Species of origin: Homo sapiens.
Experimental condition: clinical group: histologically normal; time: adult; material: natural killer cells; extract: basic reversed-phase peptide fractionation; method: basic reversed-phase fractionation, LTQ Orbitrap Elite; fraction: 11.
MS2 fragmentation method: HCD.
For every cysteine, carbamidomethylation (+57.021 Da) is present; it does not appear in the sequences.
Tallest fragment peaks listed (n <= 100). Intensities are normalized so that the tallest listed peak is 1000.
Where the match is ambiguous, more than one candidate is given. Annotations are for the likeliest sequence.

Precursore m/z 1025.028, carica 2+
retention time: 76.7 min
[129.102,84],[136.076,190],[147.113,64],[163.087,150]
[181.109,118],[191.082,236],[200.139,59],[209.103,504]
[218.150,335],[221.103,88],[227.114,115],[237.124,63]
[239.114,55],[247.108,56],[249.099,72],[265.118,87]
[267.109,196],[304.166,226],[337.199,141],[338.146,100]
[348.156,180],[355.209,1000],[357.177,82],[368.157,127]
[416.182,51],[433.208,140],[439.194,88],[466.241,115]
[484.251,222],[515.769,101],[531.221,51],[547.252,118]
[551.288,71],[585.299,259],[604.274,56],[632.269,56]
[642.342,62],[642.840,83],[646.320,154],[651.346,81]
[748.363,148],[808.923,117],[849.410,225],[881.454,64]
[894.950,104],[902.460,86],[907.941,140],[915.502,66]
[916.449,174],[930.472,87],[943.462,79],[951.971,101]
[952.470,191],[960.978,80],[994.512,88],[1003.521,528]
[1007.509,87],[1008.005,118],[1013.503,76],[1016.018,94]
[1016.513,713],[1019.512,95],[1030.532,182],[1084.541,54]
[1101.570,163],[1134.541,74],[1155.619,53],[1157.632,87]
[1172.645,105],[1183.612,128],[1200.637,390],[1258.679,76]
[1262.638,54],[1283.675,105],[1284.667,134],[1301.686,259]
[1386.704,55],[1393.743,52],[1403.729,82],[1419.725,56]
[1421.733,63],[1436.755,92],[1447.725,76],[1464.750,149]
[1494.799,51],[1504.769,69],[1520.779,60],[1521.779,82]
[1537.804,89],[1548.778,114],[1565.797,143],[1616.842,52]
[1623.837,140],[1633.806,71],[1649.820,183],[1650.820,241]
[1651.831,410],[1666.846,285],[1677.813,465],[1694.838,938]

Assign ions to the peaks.
355.209 is y3; 1694.838 is b14; 1016.513 is parent-17^2; 209.103 is internal HA; 1677.813 is b14-17; 1200.637 is b10; 218.150 is y2; 1666.846 is a14; 1301.686 is b11; 585.299 is y5; 191.082 is b1; 304.166 is b2; 849.410 is y7; 484.251 is y4; 267.109 is internal EH; 952.470 is b16^2 iso1; 136.076 is imm Y; 1030.532 is b8; 916.449 is b15^2; 1101.570 is b9; 646.320 is b5; 163.087 is a1; 1464.750 is b12; 748.363 is y6; 1565.797 is b13; 337.199 is y3-18; 433.208 is b3; 907.941 is b15-17^2; 1284.667 is b11-17; 1183.612 is b10-17; 368.157 is internal TEH; 181.109 is internal HA-28; 547.252 is b4; 808.923 is y14^2; 466.241 is y4-18; 1548.778 is b13-17; 1172.645 is a10; 1283.675 is b11-18; 515.769 is b8^2; 951.971 is b16^2; 338.146 is internal EHA; 1019.512 is y9; 1016.018 is parent-18^2; 1436.755 is a12; 1537.804 is a13; 439.194 is internal TEHA; 265.118 is internal TY; 930.472 is y8-18; 129.102 is y1-18; 642.840 is b11-17^2; 1403.729 is y12; 357.177 is internal LEN; 651.346 is b11^2; 943.462 is b16-17^2; 1013.503 is b8-17; 1447.725 is b12-17; 1134.541 is y10; 249.099 is internal EH-18; 551.288 is b9^2; 915.502 is b7; 147.113 is y1; 237.124 is internal TY-28; 642.342 is b11-18^2; 200.139 is y2-18; 247.108 is internal TY-18; 239.114 is internal EH-28; 1386.704 is y12-17; 1084.541 is b9-17; 1616.842 is y14; 531.221 is internal YTEH

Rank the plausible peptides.
  [+43.0058]-FLENVIRDAVTYTEHAK: 99%

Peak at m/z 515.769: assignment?
m/z 515.769 is assigned as b8^2, that is, the first 8 residues (FLENVIRD), charge 2+.

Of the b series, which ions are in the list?
b1, b2, b3, b4, b5, b7, b8, b9, b10, b11, b12, b13, b14, b15 and b16.

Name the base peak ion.
The signal at m/z 355.209 is annotated y3: the last 3 residues (HAK), charge 1+.

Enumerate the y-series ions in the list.
y1, y2, y3, y4, y5, y6, y7, y9, y10, y12 and y14.